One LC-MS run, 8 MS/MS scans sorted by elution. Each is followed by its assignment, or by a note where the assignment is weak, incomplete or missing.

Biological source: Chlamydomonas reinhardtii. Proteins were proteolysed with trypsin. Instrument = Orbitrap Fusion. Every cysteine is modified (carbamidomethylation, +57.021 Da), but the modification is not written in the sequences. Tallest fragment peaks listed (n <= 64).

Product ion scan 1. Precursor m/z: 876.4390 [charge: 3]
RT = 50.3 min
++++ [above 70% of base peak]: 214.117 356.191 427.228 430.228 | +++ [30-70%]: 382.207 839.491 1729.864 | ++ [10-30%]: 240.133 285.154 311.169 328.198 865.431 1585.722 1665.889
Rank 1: AAAAAAAGGSAGAPSATGTSAAM(ox)PALKPGEK (confidence 0.60)
Marked peaks: y4 430.228; b5 356.191; b6 427.228; b3 214.117; y18 1729.864; y8 839.491; y18++ 865.431; b4 285.154; a5 328.198

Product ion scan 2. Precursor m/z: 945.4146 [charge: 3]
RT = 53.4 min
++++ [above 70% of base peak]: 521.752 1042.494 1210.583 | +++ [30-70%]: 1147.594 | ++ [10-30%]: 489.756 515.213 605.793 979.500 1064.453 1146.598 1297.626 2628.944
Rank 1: AVGDGDTGPNTGGM(ox)GAYSPAPAM(ox)NDTIHK (confidence 0.60)
Marked peaks: y9 1042.494; y11 1210.583; y9++ 521.752; y12 1297.626; y11++ 605.793; b6 515.213; y9-CH4SO++ 489.756

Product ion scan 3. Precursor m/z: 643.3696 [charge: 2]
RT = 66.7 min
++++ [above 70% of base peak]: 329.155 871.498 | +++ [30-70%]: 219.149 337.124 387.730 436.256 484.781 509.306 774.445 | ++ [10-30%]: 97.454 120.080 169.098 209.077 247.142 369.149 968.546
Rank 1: FVAPPPPAPPAPK (confidence 0.90)
Modifications: none
Marked peaks: y9 871.498; y8 774.445; a2 219.149; y9++ 436.256; y10++ 484.781; y8++ 387.730; y5 509.306; immonium F 120.080; y10 968.546; b2 247.142; AP internal 169.098

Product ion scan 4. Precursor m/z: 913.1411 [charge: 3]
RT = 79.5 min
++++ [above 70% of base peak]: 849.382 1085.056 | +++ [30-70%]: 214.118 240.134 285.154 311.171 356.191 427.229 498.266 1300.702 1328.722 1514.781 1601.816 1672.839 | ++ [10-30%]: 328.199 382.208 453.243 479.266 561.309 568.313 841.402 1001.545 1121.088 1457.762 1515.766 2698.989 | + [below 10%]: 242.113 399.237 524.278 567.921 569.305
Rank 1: AAAAAAAAPAAGTVASGEPTEVVELGSNKR (confidence 0.90)
Modifications: none
Marked peaks: y22++ 1085.056; y12 1328.722; b6 427.229; b7 498.266; b3 214.118; b5 356.191; b4 285.154; y14 1514.781; y15 1601.816; AAAP internal 311.171; AAP internal 240.134; y16 1672.839; y5 561.309; a5 328.199; y13 1457.762; b8 569.305; a6 399.237

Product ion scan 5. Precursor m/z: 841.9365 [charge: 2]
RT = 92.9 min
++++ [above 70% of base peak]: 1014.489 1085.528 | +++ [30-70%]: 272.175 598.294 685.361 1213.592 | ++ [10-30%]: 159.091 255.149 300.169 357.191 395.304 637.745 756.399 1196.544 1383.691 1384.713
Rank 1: WLGLQAGSNAPGNLER (confidence 0.90)
Modifications: none
Marked peaks: y11 1085.528; y10 1014.489; y12 1213.592; y6 685.361; a2 272.175; y12-H2O++ 598.294; b3 357.191; y14 1383.691; b2 300.169; y7 756.399; immonium W 159.091

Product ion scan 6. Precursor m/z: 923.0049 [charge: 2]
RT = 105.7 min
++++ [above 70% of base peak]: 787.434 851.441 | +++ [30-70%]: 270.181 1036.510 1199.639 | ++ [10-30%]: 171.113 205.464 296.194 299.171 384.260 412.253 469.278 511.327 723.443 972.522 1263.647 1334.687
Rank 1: VAVLGAAGGIGQPLSM(ox)LM(ox)K (confidence 0.90)
Modifications: oxidation on M16 and oxidation on M18
Marked peaks: y7 851.441; b3 270.181; y9 1036.510; b2 171.113; y9-CH4SO 972.522; y12 1263.647; y13 1334.687; IGQ internal 299.171; b6 511.327

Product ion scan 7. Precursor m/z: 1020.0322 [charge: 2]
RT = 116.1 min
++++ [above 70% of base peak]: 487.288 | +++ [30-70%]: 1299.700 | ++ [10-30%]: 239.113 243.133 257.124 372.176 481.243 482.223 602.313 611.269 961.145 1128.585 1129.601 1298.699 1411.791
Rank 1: QQLEELGLALNEVDPTAAK (confidence 0.90)
Modifications: none
Marked peaks: y5 487.288; y11 1128.585; LEE internal 372.176; y13 1298.699; b5-NH3 611.269; LE internal 243.133; b4-NH3 482.223; y6 602.313; y14 1411.791; b2-H2O 239.113; b4-H2O 481.243; b2 257.124

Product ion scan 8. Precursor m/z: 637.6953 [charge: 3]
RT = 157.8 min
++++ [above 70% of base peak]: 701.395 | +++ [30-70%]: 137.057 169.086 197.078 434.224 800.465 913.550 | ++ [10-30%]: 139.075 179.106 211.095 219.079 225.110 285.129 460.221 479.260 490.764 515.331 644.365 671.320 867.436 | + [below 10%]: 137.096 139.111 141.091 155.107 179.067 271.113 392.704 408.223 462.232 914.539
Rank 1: M(ox)AAVAPNLTILVGELVGAR (confidence 0.90)
Modifications: oxidation on M1
Marked peaks: y7 701.395; y8 800.465; y9 913.550; b5 460.221; y5 515.331; b2 219.079; b7 671.320; b9-H2O 867.436